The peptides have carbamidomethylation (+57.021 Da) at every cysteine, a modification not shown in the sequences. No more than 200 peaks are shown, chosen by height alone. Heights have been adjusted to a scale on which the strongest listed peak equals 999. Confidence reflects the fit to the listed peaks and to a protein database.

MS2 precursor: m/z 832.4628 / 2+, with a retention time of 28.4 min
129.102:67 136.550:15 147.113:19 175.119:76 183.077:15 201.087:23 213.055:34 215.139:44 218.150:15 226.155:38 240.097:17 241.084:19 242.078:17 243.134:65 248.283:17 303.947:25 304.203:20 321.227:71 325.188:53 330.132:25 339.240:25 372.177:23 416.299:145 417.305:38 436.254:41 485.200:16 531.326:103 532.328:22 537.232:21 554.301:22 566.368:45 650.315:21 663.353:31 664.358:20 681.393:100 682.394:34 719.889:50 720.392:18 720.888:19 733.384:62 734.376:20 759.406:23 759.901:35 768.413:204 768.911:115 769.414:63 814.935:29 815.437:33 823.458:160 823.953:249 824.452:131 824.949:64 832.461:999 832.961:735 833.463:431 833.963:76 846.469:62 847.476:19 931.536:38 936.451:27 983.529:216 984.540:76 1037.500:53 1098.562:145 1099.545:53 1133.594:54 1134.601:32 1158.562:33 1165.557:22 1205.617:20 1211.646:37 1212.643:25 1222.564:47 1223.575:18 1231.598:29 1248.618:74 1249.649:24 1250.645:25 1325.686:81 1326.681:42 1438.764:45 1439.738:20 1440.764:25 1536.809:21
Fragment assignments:
| m/z | ion |
|---|---|
| 175.12 | y1 |
| 226.16 | b2 |
| 321.23 | b3-H2O |
| 325.19 | PLN internal |
| 339.24 | b3 |
| 416.30 | y3 |
| 417.31 | y3 iso1 |
| 436.25 | b4-NH3 |
| 531.33 | y4 |
| 532.33 | y4 iso1 |
| 566.37 | b5 |
| 681.39 | b6 |
| 682.39 | b6 iso1 |
| 719.89 | y12++ |
| 720.39 | y12++ iso1 |
| 720.89 | y12++ iso2 |
| 733.38 | y6 |
| 759.41 | y13-H2O++ |
| 759.90 | y13-NH3++ |
| 768.41 | y13++ |
| 768.91 | y13++ iso1 |
| 769.41 | y13++ iso2 |
| 823.46 | p-H2O++ |
| 823.95 | p-NH3++ |
| 824.45 | p-NH3++ iso1 |
| 824.95 | p-NH3++ iso2 |
| 832.46 | p++ |
| 832.96 | p++ iso1 |
| 833.46 | p++ iso2 |
| 833.96 | p++ iso3 |
| 846.47 | y7 |
| 847.48 | y7 iso1 |
| 931.54 | b8 |
| 983.53 | y8 |
| 984.54 | y8 iso1 |
| 1098.56 | y9 |
| 1133.59 | b10 |
| 1134.60 | b10 iso1 |
| 1211.65 | y10 |
| 1212.64 | y10 iso1 |
| 1231.60 | b11-NH3 |
| 1248.62 | b11 |
| 1325.69 | y11 |
| 1326.68 | y11 iso1 |
| 1438.76 | y12 |
Top candidate: KPLNIDHLSDDKLR
How sure: 99%
Molecular formula: C72H122N22O23
Precursor mass error: +3.4 ppm
Matched intensity: 83%
Bonds covered: 11 of 13
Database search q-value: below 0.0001
Source protein: Troponin T, fast skeletal muscle (Tnnt3, Q9QZ47)
Residues: 198-211
Taxon: Mus musculus
Neutral mass: 1662.911 Da
Probable second peptide in the scan: LEEAGGATSAQIEM[Oxidation]NK, 2+, precursor 832.89. Ions: y1 147.11, b2 243.13, b3 372.18, y4 537.23, y5 650.32, y8 936.45, y9 1037.50, y11 1165.56

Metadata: Species: Mus musculus. The proteins had been digested by trypsin. For these measurements the instrument was Q Exactive HF and fragmentation was done by HCD.